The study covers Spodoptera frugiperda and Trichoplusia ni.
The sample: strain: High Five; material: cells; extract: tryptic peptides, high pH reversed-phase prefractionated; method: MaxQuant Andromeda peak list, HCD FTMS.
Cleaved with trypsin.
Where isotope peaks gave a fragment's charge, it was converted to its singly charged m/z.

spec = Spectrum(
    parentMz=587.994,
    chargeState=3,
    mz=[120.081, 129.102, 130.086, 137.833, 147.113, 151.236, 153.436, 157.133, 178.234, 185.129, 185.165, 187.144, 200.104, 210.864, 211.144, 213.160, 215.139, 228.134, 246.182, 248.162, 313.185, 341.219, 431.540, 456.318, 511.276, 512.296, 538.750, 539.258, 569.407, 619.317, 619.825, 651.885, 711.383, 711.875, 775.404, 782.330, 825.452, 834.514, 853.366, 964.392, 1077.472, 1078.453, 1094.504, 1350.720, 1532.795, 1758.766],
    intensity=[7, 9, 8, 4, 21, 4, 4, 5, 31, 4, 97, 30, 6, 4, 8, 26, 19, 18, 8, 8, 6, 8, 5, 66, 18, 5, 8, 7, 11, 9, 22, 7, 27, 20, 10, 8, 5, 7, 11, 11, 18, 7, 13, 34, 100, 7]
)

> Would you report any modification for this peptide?
Yes, specifically carbamidomethylation on C6.

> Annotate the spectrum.
m/z 129.102: y1-H2O
m/z 130.086: y1-NH3
m/z 147.113: y1
m/z 157.133: internal AL-CO
m/z 185.129: internal AL
m/z 185.165: a2
m/z 200.104: internal QA
m/z 211.144: internal IP
m/z 213.160: b2
m/z 228.134: internal VQ
m/z 246.182: y2
m/z 313.185: internal QAL
m/z 341.219: b3
m/z 456.318: y4
m/z 569.407: y5
m/z 619.317: y10 2+
m/z 711.383: y12 2+
m/z 775.404: y13 2+
m/z 834.514: y7
m/z 1350.720: y11
m/z 1532.795: y13-NH3

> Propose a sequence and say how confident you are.
LVQALC(cam)NEHQIPLVK (prob. 99%)

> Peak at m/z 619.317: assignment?
Assignment for m/z 619.317: y10 2+, i.e. the last 10 residues (CNEHQIPLVK), charge 2+.

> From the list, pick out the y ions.
y1, y2, y4, y5, y7, y10, y11, y12 and y13.